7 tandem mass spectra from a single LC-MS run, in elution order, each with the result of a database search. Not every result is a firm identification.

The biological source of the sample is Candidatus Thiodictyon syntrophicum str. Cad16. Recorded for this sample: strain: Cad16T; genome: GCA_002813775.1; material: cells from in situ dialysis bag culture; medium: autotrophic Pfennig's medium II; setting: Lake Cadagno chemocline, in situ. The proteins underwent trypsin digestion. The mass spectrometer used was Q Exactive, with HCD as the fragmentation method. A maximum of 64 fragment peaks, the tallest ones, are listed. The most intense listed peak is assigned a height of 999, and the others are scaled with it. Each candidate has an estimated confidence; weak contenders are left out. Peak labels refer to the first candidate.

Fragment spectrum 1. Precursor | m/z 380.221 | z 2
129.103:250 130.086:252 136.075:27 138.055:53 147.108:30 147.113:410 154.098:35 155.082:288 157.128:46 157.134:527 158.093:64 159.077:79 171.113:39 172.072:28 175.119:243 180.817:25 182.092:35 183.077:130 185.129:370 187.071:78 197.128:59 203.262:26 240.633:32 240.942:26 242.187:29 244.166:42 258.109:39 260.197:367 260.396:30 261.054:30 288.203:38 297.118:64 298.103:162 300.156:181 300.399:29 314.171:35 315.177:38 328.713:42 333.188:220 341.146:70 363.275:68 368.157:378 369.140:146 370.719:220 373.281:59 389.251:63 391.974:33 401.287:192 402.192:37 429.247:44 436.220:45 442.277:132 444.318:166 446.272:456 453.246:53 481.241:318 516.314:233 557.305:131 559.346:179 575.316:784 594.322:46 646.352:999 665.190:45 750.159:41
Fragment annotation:
* 175.12 = y1 +R
* 288.20 = y2 +L
* 389.25 = y3 +T
* 446.27 = y4 +G
* 575.32 = y5 +E
* 646.35 = y6 +A
* 185.13 = b2 +IA
* 314.17 = b3 +E
* 158.09 = y1-17
* 429.25 = y4-17
* 557.31 = y5-18
* 157.13 = a2
* 258.11 = AEG internal
Hits:
1) IAEGTLR | about even
2) IAELGTR | about even

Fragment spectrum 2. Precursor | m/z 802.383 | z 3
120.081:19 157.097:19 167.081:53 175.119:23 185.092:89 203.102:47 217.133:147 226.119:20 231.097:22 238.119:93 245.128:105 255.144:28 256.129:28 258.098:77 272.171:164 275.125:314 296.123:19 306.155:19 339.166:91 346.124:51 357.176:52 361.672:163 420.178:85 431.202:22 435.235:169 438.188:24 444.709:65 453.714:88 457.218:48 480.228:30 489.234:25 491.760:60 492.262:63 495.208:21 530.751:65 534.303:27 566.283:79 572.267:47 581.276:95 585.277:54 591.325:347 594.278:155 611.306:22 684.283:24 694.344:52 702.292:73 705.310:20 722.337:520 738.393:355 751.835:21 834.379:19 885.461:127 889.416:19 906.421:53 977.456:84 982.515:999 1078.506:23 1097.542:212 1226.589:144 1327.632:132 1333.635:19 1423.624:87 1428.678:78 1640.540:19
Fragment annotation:
* 175.12 = y1 +R
* 272.17 = y2 +P
* 435.24 = y3 +Y
* 534.30 = y4 +V
* 591.33 = y5 +G
* 738.39 = y6 +F
* 885.46 = y7 +F
* 982.52 = y8 +P
* 491.76 = y8^2
* 1097.54 = y9 +D
* 1226.59 = y10 +E
* 1327.63 = y11 +T
* 1428.68 = y12 +T
* 275.13 = b2 +HH
* 438.19 = b3 +Y
* 495.21 = b4 +G
* 594.28 = b5 +V
* 722.34 = b6 +Q
* 361.67 = b6^2
* 906.42 = b8 +PS
* 453.71 = b8^2
* 977.46 = b9 +A
* 489.23 = b9^2
* 1078.51 = b10 +T
* 1423.62 = b13 +TED
* 834.38 = b15^2 +PF
* 255.14 = y2-17
* 420.18 = b3-18
* 705.31 = b6-17
* 444.71 = b8-18^2
* 480.23 = b9-18^2
* 530.75 = b10-18^2
* 581.28 = b11-18^2
* 751.84 = b14-18^2
* 566.28 = a5
* 694.34 = a6
* 157.10 = GV internal
* 167.08 = PS-18 internal
* 185.09 = PS internal
* 203.10 = TT internal
* 217.13 = PF-28 internal
* 226.12 = QP internal
* 231.10 = TE internal
* 238.12 = PSA-18 internal
* 245.13 = PF internal
* 256.13 = PSA internal
* 346.12 = TED internal
* 357.18 = PSAT internal
* 457.22 = HYGV internal
* 120.08 = imm. F
* 492.26 = y8^2 M+1
Hits:
1) HHYGVQPSATTEDPFFGVYPR | almost certain

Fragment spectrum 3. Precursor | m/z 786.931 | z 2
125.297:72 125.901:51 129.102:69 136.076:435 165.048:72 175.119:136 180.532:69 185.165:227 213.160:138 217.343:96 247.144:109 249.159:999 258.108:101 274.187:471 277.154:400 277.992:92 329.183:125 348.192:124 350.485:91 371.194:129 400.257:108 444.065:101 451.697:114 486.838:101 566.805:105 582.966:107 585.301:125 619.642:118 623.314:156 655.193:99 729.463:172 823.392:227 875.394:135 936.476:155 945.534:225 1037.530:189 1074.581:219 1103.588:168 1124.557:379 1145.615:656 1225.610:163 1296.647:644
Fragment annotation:
* 175.12 = y1 +R
* 729.46 = y7
* 945.53 = y9 +TD
* 1074.58 = y10 +E
* 1145.62 = y11 +A
* 329.18 = b4
Hits:
1) TGIGVAETDGLAVTLR | highly likely
Further peaks fit a co-eluting peptide: YIATSTLEASFDVR (2+), giving y2 274.19, b2 277.15, b3 348.19, y5 623.31, y7 823.39, y8 936.48, y9 1037.53, y10 1124.56, y11 1225.61, y12 1296.65

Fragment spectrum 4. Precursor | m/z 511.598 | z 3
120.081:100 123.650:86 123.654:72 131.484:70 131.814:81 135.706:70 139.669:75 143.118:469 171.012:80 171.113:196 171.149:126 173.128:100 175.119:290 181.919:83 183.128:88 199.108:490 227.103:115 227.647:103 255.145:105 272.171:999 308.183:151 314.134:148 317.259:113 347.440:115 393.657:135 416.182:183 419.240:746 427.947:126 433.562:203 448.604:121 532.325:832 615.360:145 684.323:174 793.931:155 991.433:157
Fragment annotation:
* 175.12 = y1 +R
* 272.17 = y2 +P
* 419.24 = y3 +F
* 532.33 = y4 +L
* 171.11 = b2 +VA
* 255.15 = y2-17
* 615.36 = y5-64
* 143.12 = a2
* 199.11 = PE-28 internal
* 227.10 = PE internal
* 314.13 = PES internal
* 684.32 = PESLEQ internal
* 120.08 = imm. F
Hits:
1) VAPESLEQM[Oxidation]LFPR | highly likely

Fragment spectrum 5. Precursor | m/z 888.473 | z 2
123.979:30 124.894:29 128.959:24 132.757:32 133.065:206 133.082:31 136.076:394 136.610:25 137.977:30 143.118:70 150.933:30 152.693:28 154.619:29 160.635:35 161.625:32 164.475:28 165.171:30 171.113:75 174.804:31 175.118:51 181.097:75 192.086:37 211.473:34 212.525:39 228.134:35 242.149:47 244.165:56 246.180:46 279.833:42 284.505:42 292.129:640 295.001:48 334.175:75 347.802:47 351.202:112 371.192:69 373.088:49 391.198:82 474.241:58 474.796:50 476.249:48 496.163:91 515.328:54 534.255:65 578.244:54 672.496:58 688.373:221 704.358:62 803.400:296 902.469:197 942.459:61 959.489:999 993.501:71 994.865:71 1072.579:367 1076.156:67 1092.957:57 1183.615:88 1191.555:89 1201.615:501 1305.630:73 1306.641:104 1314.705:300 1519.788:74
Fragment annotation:
* 175.12 = y1 +R
* 474.24 = y4 +NAN
* 688.37 = y6 +IT
* 803.40 = y7 +D
* 902.47 = y8 +V
* 959.49 = y9 +G
* 1072.58 = y10 +I
* 1201.62 = y11 +E
* 1314.71 = y12 +I
* 171.11 = b2 +AV
* 334.18 = b3 +Y
* 704.36 = b6 +QIE
* 942.46 = y9-17
* 143.12 = a2
* 242.15 = QI internal
* 292.13 = YQ internal
* 371.19 = QIE internal
* 391.20 = VYQ internal
* 534.26 = YQIE internal
* 136.08 = imm. Y
Hits:
1) AVYQIEIGVDITNANR | highly likely

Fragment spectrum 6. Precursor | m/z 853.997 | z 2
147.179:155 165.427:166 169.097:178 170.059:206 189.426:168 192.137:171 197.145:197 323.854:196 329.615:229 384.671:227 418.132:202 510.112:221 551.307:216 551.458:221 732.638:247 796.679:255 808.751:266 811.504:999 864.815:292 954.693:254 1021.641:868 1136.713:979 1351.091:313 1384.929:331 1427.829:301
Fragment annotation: none
Hits: none found

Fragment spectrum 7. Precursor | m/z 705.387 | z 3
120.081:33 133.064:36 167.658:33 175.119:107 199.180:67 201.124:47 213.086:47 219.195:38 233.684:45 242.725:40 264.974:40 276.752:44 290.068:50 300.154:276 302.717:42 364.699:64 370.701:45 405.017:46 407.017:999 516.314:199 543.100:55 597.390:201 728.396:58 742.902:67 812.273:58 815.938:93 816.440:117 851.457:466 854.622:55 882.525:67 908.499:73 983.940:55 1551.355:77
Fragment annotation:
* 175.12 = y1 +R
* 516.31 = y4 +LVE
* 728.40 = y6 +PD
* 364.70 = y6^2
* 815.94 = y14^2
* 851.46 = y15^2 +A
* 300.15 = b3 +ADL
* 120.08 = imm. F
* 816.44 = y14^2 M+1
Hits:
1) ADLIAFGRPFLANPDLVER | about even
2) ADLIAFGRPFIANPDLVER | about even